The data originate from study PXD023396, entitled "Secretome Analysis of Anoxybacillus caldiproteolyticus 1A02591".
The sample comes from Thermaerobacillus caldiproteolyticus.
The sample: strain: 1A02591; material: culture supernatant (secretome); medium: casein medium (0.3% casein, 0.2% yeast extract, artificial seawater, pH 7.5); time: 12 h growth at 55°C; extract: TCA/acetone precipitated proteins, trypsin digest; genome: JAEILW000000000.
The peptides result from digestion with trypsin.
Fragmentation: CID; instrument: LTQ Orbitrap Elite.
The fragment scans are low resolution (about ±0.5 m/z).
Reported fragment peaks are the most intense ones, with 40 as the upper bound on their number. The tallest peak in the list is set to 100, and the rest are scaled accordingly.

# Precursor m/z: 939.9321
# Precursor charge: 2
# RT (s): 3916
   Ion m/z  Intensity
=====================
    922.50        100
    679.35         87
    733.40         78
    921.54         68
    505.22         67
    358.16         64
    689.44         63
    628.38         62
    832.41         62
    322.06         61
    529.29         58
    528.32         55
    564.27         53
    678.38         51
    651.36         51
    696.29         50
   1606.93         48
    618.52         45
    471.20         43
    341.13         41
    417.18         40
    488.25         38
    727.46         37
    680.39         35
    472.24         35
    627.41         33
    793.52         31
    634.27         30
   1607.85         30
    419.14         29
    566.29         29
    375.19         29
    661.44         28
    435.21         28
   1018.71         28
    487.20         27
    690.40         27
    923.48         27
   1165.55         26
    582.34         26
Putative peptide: AGDNINEFADVPDDKMK
Certainty: good, 90%
Lower-ranked matches: nothing close
Molecular formula: C79H123N21O30S
Calculated mass: 1877.8465 Da
Explained intensity: 22%
Backbone bonds with an ion: 6 of 16
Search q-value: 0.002
Taxon: Thermaerobacillus caldiproteolyticus
Annotated peaks: 341.13 is b4-NH3 | 358.16 is b4 | 471.20 is b5 | 696.29 is b7-H2O | 733.40 is y6 | 832.41 is y7 | 1018.71 is y9 | 1165.55 is y10